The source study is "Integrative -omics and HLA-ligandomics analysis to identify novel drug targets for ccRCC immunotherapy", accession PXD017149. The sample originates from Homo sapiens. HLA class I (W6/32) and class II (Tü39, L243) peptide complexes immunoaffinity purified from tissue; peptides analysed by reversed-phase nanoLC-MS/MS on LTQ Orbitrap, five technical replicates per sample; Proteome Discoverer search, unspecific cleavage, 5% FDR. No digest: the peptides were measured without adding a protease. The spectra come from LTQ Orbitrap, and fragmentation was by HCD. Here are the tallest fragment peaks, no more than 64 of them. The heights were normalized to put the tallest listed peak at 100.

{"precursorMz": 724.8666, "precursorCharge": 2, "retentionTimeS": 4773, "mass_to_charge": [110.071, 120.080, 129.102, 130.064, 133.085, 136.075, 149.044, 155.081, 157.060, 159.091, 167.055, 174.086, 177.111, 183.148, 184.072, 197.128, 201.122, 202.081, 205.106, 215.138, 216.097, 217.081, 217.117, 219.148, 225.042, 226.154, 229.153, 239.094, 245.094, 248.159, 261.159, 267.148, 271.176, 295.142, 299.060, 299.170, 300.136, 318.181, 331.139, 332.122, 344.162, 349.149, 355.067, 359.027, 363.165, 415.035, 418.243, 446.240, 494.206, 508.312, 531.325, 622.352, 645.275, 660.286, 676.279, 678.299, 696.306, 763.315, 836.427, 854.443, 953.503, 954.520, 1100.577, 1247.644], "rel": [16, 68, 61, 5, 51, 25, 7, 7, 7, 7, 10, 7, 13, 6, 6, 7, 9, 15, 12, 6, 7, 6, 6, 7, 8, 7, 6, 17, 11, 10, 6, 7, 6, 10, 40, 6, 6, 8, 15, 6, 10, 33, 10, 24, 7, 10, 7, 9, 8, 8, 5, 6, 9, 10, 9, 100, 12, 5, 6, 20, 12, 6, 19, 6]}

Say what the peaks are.
248.159 y2; 508.312 y4; 622.352 y5; 854.443 y7; 953.503 y8; 1100.577 y9; 1247.644 y10; 202.081 b2; 349.149 b3; 836.427 y7-H2O; 184.072 b2-H2O; 331.139 b3-H2O; 332.122 b3-NH3; 174.086 a2; 363.165 int. TNF; 494.206 int. MTNF; 120.080 immonium F

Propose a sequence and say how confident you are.
NSFFVMTNFLKT (confidence 0.99)

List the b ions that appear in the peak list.
b2 and b3.

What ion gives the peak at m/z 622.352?
Peak at m/z 622.352, assigned y5: the last 5 residues (NFLKT), charge 1+.